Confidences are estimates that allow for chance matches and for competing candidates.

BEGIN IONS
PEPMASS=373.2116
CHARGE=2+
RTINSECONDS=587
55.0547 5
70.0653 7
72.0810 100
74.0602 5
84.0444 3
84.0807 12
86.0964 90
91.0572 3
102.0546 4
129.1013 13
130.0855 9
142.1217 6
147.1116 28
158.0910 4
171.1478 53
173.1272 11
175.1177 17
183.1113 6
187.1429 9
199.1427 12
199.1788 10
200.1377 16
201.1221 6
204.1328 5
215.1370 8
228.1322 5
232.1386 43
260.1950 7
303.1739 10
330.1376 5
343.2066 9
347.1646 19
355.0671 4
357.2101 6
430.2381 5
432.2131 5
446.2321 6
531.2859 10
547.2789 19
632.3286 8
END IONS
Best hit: VVTVN[Deamidated]GR
Conf.: very high, 98%
Not ruled out: none found
Modified residues: deamidation on N5
Chemical formula: C31H56N10O11
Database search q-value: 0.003
Protein's organism: Nitrospira moscoviensis
Observed mass: 744.409 Da
Order not shown by the fragments: none
Fragment annotation:
immonium V: 72.0810
immonium T: 74.0602
y1-NH3: 158.0910
a2: 171.1478
internal VT-CO: 173.1272
y1: 175.1177
internal VT-H2O: 183.1113
b2: 199.1427
internal VT: 201.1221
y2: 232.1386
y3-NH3: 330.1376
y3: 347.1646
y4: 446.2321
y5: 547.2789

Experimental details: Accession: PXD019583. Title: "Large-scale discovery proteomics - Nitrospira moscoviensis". Organism: Nitrospira moscoviensis. Experimental condition: run type: fraction series; strain: M-1; genome: NZ_CP011801.1; material: cells; medium: NOB mineral salts medium with nitrite; setting: membrane bioreactor, steady state; extract: soluble protein fraction, high pH reversed-phase fractionated; fraction: high pH fraction 1. The digest was prepared with trypsin. The measurements were made on Q Exactive.